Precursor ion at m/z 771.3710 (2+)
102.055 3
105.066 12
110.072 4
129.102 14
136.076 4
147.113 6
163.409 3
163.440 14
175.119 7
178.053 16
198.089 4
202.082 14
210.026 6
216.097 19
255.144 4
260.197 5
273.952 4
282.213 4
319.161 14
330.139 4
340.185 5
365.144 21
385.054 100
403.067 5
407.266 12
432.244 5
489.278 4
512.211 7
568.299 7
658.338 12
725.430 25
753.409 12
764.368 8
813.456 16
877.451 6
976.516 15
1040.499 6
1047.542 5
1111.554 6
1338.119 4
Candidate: SQNTAYLQM(ox)NSLR
P(correct): 99%
Mods: oxidation on M9 | Chemical formula: C63H104N20O23S | Share of listed intensity explained: 21% | Bonds covered: 7 of 12 | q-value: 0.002 | Order not shown by the fragments: S1-Q2, A5-Y6, Q8-M9, N10-L12
Annotation: 136.08: Y immonium, 175.12: y1, 198.09: b2-H2O, 216.10: b2, 330.14: b3, 489.28: y4, 764.37: y6, 813.46: y7-CH4SO, 877.45: y7, 976.52: y8-CH4SO, 1111.55: y9

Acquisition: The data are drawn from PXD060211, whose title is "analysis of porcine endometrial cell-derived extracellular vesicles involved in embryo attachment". The biological source of the sample is Sus scrofa domesticus. The sample: strain: primary endometrial cells; material: extracellular vesicles from cell culture medium; medium: DMEM without fetal bovine serum. The digestion used trypsin. Analysis was carried out on Q Exactive.